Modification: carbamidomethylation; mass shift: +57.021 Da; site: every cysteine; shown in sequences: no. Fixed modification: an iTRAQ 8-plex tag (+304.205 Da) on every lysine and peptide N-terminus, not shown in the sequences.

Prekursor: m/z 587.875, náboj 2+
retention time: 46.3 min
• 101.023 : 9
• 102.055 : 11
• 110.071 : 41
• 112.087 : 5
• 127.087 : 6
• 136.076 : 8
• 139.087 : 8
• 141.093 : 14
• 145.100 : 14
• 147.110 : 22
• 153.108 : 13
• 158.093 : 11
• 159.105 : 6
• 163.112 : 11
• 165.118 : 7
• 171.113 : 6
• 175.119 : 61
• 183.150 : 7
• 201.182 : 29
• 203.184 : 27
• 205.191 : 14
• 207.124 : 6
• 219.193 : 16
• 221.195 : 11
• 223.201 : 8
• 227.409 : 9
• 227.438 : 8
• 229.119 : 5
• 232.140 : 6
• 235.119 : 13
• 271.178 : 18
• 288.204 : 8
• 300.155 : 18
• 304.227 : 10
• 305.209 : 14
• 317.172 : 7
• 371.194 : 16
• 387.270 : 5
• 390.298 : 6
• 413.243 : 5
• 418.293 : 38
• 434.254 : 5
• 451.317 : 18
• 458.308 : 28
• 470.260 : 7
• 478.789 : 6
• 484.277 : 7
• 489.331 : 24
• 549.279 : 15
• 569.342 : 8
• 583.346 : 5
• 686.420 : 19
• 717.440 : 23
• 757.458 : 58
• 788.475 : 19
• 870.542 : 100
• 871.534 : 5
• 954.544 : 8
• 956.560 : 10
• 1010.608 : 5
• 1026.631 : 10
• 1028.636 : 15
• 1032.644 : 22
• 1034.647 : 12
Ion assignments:
102.06: E immonium
112.09: R-NH3 immonium
158.09: y1-NH3
175.12: y1
271.18: y2-NH3
288.20: y2
300.16: int AVE
305.21: whole tag
371.19: int AVEA
387.27: y3
390.30: a1
418.29: b1
458.31: y4
489.33: b2
569.34: y5-H2O
686.42: y6
717.44: b4
757.46: y7
788.48: b5
Putative peptide: LAVEAVLR - fairly confident, 95%
Monoisotopic mass: 1173.7388 Da | Cleavages seen: 6 of 7 | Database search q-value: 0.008 | Observed mass: 1173.735 Da | Residues whose order the peaks leave open: V3-E4

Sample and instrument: The origin of the sample is Capra hircus. Conditions of this sample: strain: Anhui white goat; material: ovary; itraq mix: prepubertal and pubertal ovaries. The digestion used trypsin. Data were collected on Q Exactive HF.